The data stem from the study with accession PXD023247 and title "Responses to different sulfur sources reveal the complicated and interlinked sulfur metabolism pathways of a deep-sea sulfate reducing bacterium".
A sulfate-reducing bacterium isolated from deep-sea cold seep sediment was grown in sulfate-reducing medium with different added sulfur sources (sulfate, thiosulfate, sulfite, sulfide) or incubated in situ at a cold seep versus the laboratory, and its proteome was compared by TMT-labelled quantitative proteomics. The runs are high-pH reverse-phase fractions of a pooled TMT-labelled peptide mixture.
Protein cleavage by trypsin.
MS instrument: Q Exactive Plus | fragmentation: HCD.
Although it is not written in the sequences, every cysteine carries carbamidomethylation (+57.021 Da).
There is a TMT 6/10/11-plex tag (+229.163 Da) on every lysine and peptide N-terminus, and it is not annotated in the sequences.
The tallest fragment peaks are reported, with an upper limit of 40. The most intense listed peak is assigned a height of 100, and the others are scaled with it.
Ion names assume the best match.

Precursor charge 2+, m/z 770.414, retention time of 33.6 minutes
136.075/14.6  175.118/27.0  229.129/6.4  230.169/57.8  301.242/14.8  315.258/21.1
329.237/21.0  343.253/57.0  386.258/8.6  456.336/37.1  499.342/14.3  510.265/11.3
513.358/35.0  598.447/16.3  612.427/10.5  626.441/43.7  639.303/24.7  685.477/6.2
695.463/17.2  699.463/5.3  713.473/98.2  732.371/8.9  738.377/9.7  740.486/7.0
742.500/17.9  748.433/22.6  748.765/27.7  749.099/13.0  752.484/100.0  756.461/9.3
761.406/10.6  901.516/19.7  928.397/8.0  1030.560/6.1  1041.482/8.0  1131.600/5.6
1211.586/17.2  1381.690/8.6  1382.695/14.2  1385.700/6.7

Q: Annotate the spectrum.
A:
intact tag: 230.169
y1: 175.118
y5: 639.303
b1: 329.237
b7: 901.516
y11: 1211.586
a1: 301.242
immonium Y: 136.075
b3: 499.342
y4: 510.265
precursor-H2O^2+: 761.406
b4: 612.427
b2: 386.258
y8: 928.397
y9: 1041.482
y2-NH3: 229.129
b8: 1030.560
b9: 1131.600
b5: 699.463

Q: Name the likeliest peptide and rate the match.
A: VGLLSSDETYAR
Confidence: 99%